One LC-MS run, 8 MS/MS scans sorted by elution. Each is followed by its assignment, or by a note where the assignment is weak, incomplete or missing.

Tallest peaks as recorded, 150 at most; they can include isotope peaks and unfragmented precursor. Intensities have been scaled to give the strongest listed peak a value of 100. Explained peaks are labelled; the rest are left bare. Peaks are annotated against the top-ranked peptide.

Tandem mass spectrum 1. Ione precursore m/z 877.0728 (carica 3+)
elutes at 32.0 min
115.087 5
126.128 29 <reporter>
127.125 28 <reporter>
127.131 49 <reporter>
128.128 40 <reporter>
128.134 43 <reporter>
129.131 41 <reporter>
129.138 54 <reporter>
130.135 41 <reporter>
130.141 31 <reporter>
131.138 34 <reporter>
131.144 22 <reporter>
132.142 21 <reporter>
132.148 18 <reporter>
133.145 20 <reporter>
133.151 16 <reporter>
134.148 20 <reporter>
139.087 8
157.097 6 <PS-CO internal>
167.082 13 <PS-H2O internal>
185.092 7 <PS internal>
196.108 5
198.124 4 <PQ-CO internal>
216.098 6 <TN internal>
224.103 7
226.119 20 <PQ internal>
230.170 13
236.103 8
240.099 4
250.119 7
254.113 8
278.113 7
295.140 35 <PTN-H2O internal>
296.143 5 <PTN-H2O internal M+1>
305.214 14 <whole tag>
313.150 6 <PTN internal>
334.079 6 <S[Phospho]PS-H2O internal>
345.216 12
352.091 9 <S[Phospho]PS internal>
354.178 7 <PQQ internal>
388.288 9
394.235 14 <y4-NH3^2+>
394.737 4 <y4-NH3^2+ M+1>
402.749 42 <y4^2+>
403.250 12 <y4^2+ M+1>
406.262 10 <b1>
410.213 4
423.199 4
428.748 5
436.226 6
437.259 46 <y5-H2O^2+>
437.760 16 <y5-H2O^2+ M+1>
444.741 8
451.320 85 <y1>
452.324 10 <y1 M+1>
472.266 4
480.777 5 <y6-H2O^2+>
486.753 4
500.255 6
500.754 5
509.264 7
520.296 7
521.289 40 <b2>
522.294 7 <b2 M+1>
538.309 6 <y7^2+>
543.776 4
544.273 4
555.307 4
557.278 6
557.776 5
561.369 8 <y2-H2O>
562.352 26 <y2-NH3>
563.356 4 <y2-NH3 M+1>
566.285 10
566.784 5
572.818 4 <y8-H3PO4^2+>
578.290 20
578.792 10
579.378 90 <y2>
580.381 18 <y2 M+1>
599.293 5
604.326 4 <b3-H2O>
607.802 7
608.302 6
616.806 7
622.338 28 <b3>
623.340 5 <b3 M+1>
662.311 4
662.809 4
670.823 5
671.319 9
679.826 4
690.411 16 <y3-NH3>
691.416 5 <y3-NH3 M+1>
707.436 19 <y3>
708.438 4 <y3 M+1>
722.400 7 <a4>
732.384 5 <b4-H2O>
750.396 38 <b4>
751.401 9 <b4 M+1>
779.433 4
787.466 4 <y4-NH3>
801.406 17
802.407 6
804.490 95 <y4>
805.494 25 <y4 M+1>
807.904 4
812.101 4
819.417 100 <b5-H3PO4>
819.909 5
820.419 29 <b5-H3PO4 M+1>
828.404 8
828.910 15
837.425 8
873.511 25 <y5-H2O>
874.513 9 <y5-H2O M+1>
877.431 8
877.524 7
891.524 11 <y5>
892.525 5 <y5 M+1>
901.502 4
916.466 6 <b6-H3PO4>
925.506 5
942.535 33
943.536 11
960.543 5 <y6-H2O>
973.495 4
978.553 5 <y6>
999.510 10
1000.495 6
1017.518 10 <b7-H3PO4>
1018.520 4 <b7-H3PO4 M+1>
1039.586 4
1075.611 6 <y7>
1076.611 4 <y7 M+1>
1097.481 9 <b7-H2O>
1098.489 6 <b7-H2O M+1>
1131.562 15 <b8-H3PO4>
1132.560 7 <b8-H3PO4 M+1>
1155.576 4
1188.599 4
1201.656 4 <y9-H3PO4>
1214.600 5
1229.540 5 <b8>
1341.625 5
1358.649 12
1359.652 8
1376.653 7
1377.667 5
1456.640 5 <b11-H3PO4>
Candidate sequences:
1) [TMTpro]-TDTQS[Phospho]PTNTGS[Phospho]PSSPQQK[TMTpro] (0.70)
2) [TMTpro]-TDTQS[Phospho]PTNTGSPSS[Phospho]PQQK[TMTpro] (0.20)
3) [TMTpro]-TDTQS[Phospho]PTNTGSPS[Phospho]SPQQK[TMTpro] (0.05)
Precursor neutral mass: 2628.197 Da

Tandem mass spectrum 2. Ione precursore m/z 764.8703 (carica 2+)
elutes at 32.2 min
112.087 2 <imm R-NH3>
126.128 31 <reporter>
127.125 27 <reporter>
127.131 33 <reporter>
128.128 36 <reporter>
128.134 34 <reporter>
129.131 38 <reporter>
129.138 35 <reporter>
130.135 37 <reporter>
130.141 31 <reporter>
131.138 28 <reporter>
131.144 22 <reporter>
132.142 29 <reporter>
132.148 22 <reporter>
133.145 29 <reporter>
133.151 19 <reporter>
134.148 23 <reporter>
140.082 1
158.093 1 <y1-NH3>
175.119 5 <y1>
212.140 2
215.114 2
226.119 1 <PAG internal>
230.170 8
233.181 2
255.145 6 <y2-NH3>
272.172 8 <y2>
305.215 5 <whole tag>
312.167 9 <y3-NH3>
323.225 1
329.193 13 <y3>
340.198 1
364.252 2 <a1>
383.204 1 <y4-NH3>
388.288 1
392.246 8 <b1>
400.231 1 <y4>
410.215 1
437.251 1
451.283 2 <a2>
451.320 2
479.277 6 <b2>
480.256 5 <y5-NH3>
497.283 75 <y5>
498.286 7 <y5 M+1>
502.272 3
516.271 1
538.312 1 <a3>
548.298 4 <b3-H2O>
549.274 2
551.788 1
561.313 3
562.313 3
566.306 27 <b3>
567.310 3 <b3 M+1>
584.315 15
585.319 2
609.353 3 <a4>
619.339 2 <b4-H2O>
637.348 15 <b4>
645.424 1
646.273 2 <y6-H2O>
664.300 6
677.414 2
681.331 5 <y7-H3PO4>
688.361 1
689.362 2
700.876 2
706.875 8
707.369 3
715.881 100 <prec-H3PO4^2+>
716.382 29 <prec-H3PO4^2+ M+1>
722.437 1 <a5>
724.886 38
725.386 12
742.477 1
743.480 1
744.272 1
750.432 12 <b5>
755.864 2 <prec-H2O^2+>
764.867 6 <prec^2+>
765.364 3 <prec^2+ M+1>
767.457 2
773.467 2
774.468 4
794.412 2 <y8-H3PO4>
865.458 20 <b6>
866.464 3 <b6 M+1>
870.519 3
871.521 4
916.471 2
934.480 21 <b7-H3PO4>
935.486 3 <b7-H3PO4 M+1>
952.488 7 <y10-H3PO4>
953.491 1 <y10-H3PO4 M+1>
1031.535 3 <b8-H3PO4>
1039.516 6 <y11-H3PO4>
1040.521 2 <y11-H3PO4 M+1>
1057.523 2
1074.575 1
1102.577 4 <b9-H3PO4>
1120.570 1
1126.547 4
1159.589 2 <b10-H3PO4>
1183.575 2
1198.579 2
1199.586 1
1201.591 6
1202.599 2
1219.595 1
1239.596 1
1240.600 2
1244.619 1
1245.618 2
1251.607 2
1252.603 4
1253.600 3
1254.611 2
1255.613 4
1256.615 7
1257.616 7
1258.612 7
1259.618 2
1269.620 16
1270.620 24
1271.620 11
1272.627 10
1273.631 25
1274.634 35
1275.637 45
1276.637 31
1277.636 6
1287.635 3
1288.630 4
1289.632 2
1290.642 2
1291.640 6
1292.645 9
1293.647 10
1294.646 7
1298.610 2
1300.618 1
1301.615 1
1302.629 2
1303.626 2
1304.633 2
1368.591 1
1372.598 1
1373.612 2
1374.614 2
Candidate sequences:
1) [TMTpro]-SSSALDS[Phospho]PAGPR (0.99)
Precursor neutral mass: 1527.726 Da

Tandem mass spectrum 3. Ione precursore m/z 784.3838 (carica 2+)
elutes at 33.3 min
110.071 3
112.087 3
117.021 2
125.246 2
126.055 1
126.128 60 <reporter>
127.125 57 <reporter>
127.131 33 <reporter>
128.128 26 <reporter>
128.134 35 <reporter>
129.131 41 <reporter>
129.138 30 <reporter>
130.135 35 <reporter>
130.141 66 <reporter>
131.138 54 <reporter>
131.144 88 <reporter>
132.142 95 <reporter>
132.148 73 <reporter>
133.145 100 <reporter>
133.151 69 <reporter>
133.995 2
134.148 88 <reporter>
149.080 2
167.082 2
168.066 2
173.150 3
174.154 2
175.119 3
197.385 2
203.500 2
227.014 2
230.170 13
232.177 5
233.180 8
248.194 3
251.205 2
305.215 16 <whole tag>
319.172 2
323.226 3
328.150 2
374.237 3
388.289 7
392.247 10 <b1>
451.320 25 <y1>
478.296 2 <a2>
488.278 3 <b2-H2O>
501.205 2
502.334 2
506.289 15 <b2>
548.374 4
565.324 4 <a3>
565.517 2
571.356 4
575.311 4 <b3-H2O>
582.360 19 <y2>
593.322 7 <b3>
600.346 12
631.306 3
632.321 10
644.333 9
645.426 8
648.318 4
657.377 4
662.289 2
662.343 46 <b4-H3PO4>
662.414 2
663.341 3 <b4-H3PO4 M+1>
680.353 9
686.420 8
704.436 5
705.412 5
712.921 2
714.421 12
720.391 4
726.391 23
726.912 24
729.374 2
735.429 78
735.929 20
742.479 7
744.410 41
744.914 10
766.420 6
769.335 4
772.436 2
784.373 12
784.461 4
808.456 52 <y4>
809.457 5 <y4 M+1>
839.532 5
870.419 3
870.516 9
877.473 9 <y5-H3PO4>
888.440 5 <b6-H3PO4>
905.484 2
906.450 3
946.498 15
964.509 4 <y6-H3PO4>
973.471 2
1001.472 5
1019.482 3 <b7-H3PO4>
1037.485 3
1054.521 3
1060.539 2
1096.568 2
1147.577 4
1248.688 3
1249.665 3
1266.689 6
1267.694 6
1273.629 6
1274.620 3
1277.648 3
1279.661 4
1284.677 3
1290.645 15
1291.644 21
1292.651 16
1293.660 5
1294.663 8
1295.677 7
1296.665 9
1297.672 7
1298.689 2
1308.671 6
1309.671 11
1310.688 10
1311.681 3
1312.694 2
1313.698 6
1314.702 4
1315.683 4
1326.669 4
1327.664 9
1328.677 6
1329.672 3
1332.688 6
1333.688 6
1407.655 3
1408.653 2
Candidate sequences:
1) [TMTpro]-SNSS[Phospho]PEMK[TMTpro] (0.90)
Precursor neutral mass: 1566.753 Da

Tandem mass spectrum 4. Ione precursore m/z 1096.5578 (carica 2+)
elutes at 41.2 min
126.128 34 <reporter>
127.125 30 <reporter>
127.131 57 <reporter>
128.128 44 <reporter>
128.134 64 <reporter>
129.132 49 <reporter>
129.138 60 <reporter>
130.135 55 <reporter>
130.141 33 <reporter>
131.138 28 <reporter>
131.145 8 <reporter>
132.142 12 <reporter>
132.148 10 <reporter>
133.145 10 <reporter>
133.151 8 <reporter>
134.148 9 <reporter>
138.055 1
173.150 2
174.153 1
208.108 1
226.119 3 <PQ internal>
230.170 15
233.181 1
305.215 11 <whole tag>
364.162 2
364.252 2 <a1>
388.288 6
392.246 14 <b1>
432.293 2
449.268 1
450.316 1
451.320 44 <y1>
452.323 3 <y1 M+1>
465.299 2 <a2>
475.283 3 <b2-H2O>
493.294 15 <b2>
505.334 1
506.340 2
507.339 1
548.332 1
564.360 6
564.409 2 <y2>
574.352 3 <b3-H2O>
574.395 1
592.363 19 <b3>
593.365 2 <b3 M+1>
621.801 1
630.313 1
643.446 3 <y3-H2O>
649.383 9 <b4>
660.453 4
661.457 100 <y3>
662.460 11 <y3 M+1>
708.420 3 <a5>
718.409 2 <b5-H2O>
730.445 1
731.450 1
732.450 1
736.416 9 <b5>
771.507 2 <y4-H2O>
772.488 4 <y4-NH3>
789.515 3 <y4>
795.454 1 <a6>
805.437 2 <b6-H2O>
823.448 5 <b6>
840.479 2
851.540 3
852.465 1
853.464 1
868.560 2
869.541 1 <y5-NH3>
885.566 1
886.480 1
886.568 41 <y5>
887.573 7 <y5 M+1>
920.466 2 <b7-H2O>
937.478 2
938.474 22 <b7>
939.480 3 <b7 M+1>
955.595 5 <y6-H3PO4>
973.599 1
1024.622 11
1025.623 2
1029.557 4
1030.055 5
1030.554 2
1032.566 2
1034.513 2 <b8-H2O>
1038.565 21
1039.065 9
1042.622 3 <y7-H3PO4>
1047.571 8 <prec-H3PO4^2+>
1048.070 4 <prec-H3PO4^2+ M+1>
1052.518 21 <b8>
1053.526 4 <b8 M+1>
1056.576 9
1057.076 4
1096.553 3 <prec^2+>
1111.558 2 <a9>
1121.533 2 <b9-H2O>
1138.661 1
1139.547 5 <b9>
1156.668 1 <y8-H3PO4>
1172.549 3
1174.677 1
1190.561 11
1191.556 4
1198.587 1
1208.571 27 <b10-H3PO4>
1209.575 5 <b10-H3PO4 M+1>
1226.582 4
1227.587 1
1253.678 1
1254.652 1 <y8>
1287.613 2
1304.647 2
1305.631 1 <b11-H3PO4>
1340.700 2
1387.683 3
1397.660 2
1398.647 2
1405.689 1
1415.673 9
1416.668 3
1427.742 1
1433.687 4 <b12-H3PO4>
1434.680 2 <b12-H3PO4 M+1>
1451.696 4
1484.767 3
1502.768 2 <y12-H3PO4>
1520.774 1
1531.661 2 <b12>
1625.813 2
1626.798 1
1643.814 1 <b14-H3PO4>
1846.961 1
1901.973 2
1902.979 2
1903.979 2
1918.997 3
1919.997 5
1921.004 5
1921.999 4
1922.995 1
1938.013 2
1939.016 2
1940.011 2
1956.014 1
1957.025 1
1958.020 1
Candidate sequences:
1) [TMTpro]-STVGSSDNSS[Phospho]PQPLK[TMTpro] (0.98)
Precursor neutral mass: 2191.101 Da

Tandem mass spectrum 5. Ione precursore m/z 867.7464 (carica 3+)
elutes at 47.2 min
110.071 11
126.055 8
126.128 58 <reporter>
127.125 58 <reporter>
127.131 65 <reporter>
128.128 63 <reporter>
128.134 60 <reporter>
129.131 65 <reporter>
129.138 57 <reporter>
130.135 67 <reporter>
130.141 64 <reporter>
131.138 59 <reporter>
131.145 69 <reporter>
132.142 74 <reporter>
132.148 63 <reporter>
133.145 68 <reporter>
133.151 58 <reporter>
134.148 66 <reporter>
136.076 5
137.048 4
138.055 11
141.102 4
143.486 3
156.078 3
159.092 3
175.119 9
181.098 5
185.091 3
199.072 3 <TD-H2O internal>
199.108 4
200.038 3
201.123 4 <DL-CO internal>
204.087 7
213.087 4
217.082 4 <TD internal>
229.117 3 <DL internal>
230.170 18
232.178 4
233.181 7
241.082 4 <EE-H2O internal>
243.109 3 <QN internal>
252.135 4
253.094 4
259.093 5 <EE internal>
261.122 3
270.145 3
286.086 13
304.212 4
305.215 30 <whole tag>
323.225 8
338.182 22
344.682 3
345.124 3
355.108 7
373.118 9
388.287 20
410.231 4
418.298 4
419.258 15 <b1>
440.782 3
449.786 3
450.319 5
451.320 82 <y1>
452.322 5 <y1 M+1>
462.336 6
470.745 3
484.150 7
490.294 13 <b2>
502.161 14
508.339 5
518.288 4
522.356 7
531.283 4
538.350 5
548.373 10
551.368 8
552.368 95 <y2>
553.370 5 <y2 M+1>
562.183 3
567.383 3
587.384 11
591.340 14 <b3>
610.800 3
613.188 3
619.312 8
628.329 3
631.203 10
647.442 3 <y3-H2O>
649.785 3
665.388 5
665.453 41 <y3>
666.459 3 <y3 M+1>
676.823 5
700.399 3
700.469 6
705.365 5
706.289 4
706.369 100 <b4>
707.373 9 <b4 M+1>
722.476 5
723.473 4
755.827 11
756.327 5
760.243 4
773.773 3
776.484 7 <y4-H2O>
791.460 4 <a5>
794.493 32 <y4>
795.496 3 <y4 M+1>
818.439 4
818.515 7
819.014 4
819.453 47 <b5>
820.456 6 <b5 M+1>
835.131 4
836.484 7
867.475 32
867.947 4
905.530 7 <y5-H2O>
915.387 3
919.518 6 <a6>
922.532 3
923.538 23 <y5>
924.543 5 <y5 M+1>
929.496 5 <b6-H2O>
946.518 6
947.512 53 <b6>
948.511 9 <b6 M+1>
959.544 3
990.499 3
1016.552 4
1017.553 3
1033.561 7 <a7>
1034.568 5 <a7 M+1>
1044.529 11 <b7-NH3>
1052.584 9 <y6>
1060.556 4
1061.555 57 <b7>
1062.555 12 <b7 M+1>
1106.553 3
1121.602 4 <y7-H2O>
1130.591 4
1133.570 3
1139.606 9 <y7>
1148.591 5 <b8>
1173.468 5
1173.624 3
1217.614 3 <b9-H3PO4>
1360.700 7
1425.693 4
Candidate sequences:
1) [TMTpro]-NATDLQNSS[Phospho]M[Oxidation]SEEELTK[TMTpro] (0.85)
2) [TMTpro]-NATDLQNSSM[Oxidation]S[Phospho]EEELTK[TMTpro] (0.10)
Precursor neutral mass: 2600.217 Da

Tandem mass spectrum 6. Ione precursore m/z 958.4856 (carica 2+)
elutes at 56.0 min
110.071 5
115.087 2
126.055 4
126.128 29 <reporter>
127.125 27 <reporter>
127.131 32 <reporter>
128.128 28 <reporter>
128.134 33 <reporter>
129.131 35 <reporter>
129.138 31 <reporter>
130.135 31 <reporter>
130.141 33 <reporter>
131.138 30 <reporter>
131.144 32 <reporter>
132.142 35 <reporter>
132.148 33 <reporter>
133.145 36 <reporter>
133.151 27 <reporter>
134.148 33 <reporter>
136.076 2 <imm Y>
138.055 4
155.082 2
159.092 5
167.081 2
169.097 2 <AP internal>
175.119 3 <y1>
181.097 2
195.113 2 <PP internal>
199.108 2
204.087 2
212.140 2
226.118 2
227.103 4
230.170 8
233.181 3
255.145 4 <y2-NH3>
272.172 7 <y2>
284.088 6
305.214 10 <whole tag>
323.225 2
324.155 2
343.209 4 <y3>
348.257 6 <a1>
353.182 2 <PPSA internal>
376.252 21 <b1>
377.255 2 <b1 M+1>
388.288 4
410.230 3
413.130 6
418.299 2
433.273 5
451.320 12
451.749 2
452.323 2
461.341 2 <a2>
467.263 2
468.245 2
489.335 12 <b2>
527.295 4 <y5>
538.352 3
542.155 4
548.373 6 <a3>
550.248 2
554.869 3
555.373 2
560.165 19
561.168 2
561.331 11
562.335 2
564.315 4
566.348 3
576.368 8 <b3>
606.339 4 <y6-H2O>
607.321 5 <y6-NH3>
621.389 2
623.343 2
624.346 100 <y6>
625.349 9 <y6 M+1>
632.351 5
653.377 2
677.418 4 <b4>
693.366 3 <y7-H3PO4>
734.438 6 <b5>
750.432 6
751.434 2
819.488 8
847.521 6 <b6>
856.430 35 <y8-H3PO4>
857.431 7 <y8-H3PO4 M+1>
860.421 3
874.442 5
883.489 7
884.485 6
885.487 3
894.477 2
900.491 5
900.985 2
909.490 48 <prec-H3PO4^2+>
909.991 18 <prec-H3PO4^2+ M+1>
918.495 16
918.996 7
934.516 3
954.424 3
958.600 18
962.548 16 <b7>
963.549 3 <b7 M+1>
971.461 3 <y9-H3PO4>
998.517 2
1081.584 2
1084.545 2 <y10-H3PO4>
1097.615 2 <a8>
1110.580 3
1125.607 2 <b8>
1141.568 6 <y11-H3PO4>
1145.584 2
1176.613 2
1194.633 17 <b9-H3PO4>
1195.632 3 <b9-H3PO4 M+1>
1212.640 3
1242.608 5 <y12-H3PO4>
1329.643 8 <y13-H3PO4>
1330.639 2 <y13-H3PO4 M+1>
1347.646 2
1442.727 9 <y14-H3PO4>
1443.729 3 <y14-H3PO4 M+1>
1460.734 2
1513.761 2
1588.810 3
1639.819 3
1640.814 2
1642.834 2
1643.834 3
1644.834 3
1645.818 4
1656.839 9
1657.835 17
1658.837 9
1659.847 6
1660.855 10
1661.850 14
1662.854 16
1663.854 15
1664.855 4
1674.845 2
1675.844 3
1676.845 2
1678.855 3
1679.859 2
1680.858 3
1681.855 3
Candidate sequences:
1) [TMTpro]-ALSTGLDYS[Phospho]PPSAPR (0.90)
Precursor neutral mass: 1914.957 Da

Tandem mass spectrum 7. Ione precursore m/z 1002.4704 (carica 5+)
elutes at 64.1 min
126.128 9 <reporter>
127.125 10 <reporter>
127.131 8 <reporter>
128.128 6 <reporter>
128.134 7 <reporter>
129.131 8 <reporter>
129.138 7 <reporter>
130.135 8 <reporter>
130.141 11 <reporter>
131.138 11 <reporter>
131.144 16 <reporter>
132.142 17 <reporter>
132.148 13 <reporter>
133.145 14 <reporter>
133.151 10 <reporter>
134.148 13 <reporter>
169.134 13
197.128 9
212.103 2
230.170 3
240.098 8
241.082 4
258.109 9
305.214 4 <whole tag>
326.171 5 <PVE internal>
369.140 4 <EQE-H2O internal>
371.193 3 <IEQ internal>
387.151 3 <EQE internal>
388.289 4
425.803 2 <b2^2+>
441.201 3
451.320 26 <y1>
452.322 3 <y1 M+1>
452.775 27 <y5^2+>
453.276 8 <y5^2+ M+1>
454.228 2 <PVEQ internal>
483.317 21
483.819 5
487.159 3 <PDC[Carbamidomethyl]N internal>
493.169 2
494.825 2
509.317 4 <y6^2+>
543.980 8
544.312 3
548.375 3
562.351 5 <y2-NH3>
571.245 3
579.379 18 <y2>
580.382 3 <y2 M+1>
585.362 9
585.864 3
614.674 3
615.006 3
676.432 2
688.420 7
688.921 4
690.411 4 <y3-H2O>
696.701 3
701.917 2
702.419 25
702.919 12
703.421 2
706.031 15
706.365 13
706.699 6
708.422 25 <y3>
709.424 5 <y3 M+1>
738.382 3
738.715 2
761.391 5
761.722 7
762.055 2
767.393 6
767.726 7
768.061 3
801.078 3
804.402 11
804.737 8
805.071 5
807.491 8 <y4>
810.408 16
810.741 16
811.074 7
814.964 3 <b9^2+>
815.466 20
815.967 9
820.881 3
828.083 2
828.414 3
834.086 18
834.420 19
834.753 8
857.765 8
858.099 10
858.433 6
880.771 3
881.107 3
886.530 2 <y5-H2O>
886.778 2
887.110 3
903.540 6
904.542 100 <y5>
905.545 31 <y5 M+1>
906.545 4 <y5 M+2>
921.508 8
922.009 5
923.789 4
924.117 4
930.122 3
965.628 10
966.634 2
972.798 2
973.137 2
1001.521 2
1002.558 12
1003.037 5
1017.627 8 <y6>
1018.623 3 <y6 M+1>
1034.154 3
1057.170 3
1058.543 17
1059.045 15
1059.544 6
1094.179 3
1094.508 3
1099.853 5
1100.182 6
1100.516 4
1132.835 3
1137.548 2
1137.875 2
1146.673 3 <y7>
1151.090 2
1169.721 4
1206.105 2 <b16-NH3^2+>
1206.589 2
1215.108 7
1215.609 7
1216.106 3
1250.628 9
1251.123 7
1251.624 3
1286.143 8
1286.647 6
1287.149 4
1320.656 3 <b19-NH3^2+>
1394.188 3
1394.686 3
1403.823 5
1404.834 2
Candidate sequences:
1) [TMTpro]-LK[TMTpro]NGFPHPEPDC[Carbamidomethyl]NPSEAASEES[Phospho]NS[Phospho]EIEQEIPVEQK[TMTpro] (0.15)
2) [TMTpro]-LK[TMTpro]NGFPHPEPDC[Carbamidomethyl]NPSEAAS[Phospho]EES[Phospho]NSEIEQEIPVEQK[TMTpro] (0.15)
3) [TMTpro]-LK[TMTpro]NGFPHPEPDC[Carbamidomethyl]NPSEAAS[Phospho]EESNS[Phospho]EIEQEIPVEQK[TMTpro] (0.15)
4) [TMTpro]-LK[TMTpro]NGFPHPEPDC[Carbamidomethyl]NPS[Phospho]EAAS[Phospho]EESNSEIEQEIPVEQK[TMTpro] (0.15)
5) something unlisted (0.40)
Precursor neutral mass: 5007.316 Da

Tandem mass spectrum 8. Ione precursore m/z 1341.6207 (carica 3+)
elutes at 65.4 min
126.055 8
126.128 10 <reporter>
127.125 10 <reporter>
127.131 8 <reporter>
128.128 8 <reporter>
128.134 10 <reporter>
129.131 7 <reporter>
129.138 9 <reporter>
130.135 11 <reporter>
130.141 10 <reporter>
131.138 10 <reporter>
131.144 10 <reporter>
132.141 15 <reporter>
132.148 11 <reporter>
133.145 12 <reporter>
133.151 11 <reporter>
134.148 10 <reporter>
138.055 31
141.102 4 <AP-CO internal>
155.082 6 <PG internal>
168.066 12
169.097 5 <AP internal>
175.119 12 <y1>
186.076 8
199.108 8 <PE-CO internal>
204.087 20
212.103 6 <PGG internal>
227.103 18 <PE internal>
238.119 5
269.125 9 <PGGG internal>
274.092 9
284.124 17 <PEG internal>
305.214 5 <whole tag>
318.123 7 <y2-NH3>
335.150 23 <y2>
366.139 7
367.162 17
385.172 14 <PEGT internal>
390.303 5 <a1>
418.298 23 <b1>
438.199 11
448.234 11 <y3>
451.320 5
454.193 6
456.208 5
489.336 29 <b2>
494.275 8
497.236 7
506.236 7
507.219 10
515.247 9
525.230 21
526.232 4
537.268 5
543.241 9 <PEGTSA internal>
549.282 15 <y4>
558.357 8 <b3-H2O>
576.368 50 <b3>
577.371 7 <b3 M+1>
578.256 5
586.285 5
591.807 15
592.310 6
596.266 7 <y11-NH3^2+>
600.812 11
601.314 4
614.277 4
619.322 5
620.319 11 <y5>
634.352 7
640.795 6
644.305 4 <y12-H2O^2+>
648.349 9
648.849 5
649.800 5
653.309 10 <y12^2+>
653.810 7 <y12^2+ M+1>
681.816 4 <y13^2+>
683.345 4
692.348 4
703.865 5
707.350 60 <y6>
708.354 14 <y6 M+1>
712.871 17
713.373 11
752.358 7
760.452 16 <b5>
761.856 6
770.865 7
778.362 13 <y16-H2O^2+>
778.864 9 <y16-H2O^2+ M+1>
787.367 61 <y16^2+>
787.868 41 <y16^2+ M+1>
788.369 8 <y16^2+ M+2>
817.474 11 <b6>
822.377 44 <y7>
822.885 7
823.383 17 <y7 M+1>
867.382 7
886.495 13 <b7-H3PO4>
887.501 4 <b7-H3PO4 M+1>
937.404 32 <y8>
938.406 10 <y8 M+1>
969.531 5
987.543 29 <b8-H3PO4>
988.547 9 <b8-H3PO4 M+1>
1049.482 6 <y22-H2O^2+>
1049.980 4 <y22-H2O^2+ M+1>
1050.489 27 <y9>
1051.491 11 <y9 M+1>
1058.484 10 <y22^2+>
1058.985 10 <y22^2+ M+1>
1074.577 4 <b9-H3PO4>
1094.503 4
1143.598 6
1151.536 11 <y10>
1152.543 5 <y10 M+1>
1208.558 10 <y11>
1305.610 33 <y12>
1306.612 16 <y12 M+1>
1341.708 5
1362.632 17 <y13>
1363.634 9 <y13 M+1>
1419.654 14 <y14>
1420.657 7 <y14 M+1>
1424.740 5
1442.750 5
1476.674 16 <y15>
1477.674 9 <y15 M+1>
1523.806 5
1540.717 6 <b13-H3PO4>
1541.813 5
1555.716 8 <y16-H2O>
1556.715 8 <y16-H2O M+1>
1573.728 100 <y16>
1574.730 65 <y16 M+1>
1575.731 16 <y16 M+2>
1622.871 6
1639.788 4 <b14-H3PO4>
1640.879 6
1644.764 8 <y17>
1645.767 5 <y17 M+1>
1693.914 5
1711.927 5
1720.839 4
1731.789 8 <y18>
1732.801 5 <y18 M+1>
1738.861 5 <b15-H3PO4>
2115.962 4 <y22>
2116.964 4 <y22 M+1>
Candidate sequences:
1) [TMTpro]-LASPSGS[Phospho]TSS[Phospho]GLEVVAPEGTSAPGGGPGTLDDSATIC[Carbamidomethyl]R (0.70)
2) [TMTpro]-LASPSGST[Phospho]SS[Phospho]GLEVVAPEGTSAPGGGPGTLDDSATIC[Carbamidomethyl]R (0.15)
3) [TMTpro]-LASPSGS[Phospho]TS[Phospho]SGLEVVAPEGTSAPGGGPGTLDDSATIC[Carbamidomethyl]R (0.10)
Precursor neutral mass: 4021.840 Da

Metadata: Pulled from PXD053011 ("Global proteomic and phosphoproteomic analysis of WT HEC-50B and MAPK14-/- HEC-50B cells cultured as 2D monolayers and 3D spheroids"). The specimen is from Homo sapiens. Sample conditions: strain: HEC-50B; material: cells; time: 12 days culture; extract: phosphopeptides (Fe-NTA enrichment); mixed conditions: wild type and MAPK14 knockout, 2D monolayer and 3D spheroid; fraction: 4. Digestion protease: trypsin. Acquisition: HCD on Orbitrap Exploris 480.